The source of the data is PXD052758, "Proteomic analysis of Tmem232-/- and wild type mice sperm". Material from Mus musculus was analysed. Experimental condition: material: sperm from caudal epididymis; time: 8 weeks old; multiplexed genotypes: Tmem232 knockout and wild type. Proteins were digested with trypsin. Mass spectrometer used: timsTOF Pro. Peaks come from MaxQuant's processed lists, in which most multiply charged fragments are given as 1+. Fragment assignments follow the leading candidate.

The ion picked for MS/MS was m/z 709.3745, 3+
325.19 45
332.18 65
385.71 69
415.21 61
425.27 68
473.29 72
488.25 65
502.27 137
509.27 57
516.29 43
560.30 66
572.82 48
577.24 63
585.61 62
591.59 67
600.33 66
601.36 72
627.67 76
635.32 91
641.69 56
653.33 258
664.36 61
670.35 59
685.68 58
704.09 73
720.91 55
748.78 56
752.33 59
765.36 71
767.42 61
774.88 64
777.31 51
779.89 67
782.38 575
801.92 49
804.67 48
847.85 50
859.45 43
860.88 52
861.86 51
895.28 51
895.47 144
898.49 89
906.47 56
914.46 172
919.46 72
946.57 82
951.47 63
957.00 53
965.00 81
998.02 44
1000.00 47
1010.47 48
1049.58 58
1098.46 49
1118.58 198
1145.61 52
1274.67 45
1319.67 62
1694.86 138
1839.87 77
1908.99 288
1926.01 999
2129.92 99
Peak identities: 653.33 (y5); 782.38 (y6); 895.47 (y7); 1926.01 (y16); 502.27 (b9++); 1118.58 (b10); 998.02 (b17++); 765.36 (y6-NH3); 1694.86 (y14-NH3); 1908.99 (y16-NH3); 664.36 (b12-NH3++)
Best candidate: SIVDYKPSLDLLEQQHQL
Match probability: 90%
Modified residues: none
Precursor error: -1.8 ppm
Bonds covered: 7 of 17
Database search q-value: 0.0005
Protein: Alpha-actinin-4 (Actn4, P57780)
Taxon: Mus musculus